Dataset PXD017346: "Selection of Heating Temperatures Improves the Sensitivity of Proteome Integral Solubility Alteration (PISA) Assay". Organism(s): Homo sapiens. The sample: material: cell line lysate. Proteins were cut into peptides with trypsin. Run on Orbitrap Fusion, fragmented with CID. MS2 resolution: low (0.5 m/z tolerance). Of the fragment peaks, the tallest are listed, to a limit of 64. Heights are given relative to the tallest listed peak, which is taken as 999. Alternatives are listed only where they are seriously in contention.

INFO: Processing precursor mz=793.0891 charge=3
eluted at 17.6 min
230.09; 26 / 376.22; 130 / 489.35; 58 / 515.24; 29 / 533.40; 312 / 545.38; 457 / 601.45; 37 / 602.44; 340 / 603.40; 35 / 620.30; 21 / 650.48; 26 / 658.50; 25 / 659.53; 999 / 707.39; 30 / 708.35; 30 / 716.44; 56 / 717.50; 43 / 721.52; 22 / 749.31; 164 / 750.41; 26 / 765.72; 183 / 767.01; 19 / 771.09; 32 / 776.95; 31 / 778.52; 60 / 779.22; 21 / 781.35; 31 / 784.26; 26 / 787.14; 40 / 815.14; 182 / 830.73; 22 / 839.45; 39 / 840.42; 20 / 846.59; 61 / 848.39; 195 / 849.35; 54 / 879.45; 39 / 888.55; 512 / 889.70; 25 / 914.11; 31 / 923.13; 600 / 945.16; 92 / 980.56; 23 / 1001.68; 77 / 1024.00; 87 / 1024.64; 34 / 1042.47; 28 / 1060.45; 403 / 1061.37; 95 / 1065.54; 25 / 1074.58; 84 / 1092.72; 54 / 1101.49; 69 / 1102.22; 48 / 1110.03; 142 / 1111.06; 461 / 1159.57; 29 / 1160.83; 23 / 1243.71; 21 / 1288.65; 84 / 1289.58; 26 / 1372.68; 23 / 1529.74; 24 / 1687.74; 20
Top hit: [TMT6plex]-TSDSEVPDVESREDLIK[TMT6plex]
Posterior probability: 99%
Elemental formula: C95[13C]8H171N23[15N]2O38
Calculated mass: 2376.2426 Da
Precursor error: +1.2 ppm
Protein match: Protein phosphatase 1 regulatory subunit 21 (PPP1R21, Q6ZMI0)
Taxon: Homo sapiens
Residues whose order the peaks leave open: P7-D8, S11-R12, E13-D14
Peak identities:
| m/z | ion |
|---|---|
| 659.53 | y9^2 |
| 923.13 | y14^2 |
| 888.55 | b14^2 |
| 545.38 | y7^2 |
| 1060.45 | b8 |
| 602.44 | y3 |
| 533.40 | b3 |
| 848.39 | b6 |
| 765.72 | y11^2 |
| 815.14 | y12^2 |
| 749.31 | b5 |
| 376.22 | y1 |
| 1061.37 | b8 isotope |
| 945.16 | b15^2 |
| 1024.00 | y16^2 |
| 1288.65 | b10 |
| 1001.68 | b16^2 |
| 846.59 | y5 |
| 489.35 | y2 |
| 849.35 | b6 isotope |
| 603.40 | y3 isotope |
| 914.11 | y14-H2O^2 |
| 515.24 | b3-H2O |
| 1159.57 | b9 |
| 1042.47 | b8-H2O |
| 1289.58 | b10 isotope |
| 650.48 | y9-H2O^2 |
| 750.41 | b5 isotope |
| 1529.74 | y11 |
| 980.56 | y15^2 |
| 620.30 | b4 |